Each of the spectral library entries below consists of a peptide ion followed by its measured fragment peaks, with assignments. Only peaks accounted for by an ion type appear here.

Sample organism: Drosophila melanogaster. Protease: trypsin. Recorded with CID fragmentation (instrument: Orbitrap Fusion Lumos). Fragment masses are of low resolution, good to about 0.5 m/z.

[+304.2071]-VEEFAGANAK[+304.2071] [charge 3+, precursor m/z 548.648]
318.8	10	y(3)++
382.9	10	y(5)++
405.3	10	b(4)++
418.4	3	y(6)++
432.0	5	b(5)-H2O++
440.9	18	b(5)++
451.4	83	y(1)+
452.4	10	y(1)+ isotope
469.4	55	b(6)++
504.9	65	b(7)++
522.4	27	y(2)+
542.8	18	precursor-H2O+++
597.3	100	b(9)++
619.4	15	y(3)-NH3+
620.3	4	y(3)-NH3+ isotope
636.4	23	y(3)+
637.4	5	y(3)+ isotope
662.4	5	b(3)+
690.5	4	y(4)-NH3+
764.4	3	y(5)+
809.5	8	b(4)+
880.5	21	b(5)+
881.5	6	b(5)+ isotope
937.5	6	b(6)+
938.5	3	b(6)+ isotope
1008.5	6	b(7)+
Estimated confidence: very high

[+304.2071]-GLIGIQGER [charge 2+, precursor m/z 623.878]
344.2	25	y(3)-NH3+
362.2	23	b(1)+
472.2	28	y(4)-NH3+
475.4	82	b(2)+
560.3	21	a(3)+
588.4	100	b(3)+
615.0	91	precursor-H2O++
645.4	54	b(4)+
659.3	71	y(6)+
758.5	94	b(5)+
772.4	39	y(7)+
885.5	35	y(8)+
886.5	82	b(6)+
943.5	23	b(7)+
1072.6	100	b(8)+
1073.7	23	b(8)+ isotope
Estimated confidence: very high

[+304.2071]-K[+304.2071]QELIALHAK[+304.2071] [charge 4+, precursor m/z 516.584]
330.3	29	y(3)++
422.5	3	y(5)++
451.3	30	y(1)+
452.3	6	y(1)+ isotope
498.0	10	b(3)++
505.5	19	y(2)-NH3+
522.4	37	y(2)+
523.4	8	y(2)+ isotope
538.6	26	b(9)+++
554.6	19	b(4)++
611.1	22	b(5)++
646.7	75	b(6)++
659.4	13	y(3)+
660.5	4	y(3)+ isotope
703.3	100	b(7)++
Estimated confidence: very high

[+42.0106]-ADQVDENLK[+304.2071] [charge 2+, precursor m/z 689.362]
357.1	16	b(3)+
451.3	100	y(1)+
456.2	33	b(4)+
564.4	22	y(2)+
632.9	16	y(8)++
678.5	23	y(3)+
680.6	44	precursor-H2O++
814.3	8	b(7)+
904.6	5	y(5)-H2O+
905.5	12	y(5)-NH3+
922.6	41	y(5)+
927.4	91	b(8)+
928.3	14	b(8)+ isotope
Estimated confidence: very high

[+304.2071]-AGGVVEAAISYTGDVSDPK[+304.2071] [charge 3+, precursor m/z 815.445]
451.4	16	y(1)+
480.3	9	b(8)++
536.7	9	b(9)++
548.4	100	y(2)+
549.3	15	y(2)+ isotope
571.4	8	b(10)-H2O++ or b(4)-H2O+
652.8	15	b(11)-H2O++
663.4	25	y(3)+
712.5	27	b(12)++
731.9	10	b(13)-H2O++
750.5	46	y(4)+
751.5	10	y(4)+ isotope
847.9	47	b(15)++
888.6	8	b(7)+
891.7	47	b(16)++
949.2	16	b(17)++
959.6	11	b(8)+
1021.6	11	y(7)+
1072.6	43	b(9)+
1073.6	14	b(9)+ isotope
1159.6	10	b(10)+
Estimated confidence: very high